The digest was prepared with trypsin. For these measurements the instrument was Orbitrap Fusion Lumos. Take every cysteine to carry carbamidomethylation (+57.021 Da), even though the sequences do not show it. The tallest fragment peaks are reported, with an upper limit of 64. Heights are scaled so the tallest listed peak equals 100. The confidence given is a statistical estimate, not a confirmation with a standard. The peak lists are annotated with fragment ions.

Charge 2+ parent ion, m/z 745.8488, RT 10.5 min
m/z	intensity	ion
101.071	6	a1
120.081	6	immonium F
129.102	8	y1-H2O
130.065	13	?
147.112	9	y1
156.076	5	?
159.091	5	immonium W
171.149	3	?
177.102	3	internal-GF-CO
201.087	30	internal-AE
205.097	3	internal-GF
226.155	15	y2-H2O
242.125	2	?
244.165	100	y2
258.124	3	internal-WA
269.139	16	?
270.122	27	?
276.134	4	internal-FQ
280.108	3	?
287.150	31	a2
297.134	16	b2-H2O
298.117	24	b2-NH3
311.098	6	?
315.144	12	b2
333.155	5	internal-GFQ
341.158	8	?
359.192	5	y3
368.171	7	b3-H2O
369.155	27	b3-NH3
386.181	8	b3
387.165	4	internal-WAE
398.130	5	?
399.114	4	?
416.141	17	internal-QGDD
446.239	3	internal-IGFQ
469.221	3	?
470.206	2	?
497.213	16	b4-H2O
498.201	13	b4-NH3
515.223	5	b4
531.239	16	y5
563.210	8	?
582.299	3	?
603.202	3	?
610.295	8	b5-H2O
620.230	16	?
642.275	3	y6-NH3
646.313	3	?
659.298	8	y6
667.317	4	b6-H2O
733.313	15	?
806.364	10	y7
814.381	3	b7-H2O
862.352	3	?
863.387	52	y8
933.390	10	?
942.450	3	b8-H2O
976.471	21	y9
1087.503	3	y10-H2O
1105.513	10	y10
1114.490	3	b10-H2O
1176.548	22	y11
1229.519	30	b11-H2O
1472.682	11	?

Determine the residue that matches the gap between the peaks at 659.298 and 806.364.
The residue matching the gap of 147.066 is phenylalanine (F), residue mass 147.068.

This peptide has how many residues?
Peptide length = 13 residues.

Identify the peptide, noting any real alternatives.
{"QWAEIGFQGDDPK": "99%"}

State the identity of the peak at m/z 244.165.
For m/z 244.165, the assignment is y2: the last 2 residues (PK), charge 1+.

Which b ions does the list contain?
b2, b3 and b4.